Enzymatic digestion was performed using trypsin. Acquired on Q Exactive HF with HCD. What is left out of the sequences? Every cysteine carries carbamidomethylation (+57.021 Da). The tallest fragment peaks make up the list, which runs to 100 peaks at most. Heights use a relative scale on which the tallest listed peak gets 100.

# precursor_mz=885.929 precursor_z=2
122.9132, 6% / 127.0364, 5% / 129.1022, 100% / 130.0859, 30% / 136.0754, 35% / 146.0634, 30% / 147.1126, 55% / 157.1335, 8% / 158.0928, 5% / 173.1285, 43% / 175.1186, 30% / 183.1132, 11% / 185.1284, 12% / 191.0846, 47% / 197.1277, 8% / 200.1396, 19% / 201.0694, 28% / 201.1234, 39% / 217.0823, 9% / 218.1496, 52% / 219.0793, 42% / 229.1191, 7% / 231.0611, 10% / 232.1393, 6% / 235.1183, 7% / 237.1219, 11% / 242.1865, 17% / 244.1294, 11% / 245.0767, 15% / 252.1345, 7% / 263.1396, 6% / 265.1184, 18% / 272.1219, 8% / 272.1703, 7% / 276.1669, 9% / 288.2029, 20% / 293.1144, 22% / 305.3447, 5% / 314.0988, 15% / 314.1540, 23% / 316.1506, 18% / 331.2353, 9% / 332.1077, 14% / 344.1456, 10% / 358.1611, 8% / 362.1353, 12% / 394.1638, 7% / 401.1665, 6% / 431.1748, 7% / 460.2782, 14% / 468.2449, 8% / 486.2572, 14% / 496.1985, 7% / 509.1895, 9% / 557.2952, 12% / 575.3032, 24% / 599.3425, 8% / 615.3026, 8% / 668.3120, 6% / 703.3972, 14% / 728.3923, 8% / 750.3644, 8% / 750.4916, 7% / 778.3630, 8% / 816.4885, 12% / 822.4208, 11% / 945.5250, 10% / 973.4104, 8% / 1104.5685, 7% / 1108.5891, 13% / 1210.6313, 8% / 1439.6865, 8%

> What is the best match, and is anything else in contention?
MSLDDTYELKDEIAK (99%)

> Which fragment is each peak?
147.1126 (y1+); 218.1496 (y2+); 331.2353 (y3+); 460.2782 (y4+); 575.3032 (y5+); 703.3972 (y6+); 816.4885 (y7+); 945.5250 (y8+); 1108.5891 (y9+); 1439.6865 (y12+); 219.0793 (b2+); 129.1022 (y1-H2O+); 130.0859 (y1-NH3+); 200.1396 (y2-H2O+); 201.1234 (y2-NH3+); 557.2952 (y5-H2O+); 201.0694 (b2-H2O+); 314.1540 (b3-H2O+); 191.0846 (a2+); 157.1335 (internal IA-CO); 185.1284 (internal IA); 217.0823 (internal DT); 229.1191 (internal LD); 231.0611 (internal DD); 237.1219 (internal TY-CO); 242.1865 (internal LK); 244.1294 (internal KD); 245.0767 (internal DE); 265.1184 (internal TY); 293.1144 (internal YE); 314.0988 (internal DDT-H2O); 316.1506 (internal SLD); 332.1077 (internal DDT); 344.1456 (internal LDD); 358.1611 (internal DEI); 394.1638 (internal TYE); 431.1748 (internal SLDD); 486.2572 (internal ELKD); 509.1895 (internal DTYE); 136.0754 (imm(Y))

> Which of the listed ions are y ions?
y1, y2, y3, y4, y5, y6, y7, y8, y9 and y12.

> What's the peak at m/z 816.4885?
The identity of the m/z 816.4885 peak is y7+: the last 7 residues (LKDEIAK), charge 1+.

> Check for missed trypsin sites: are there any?
1: after K10.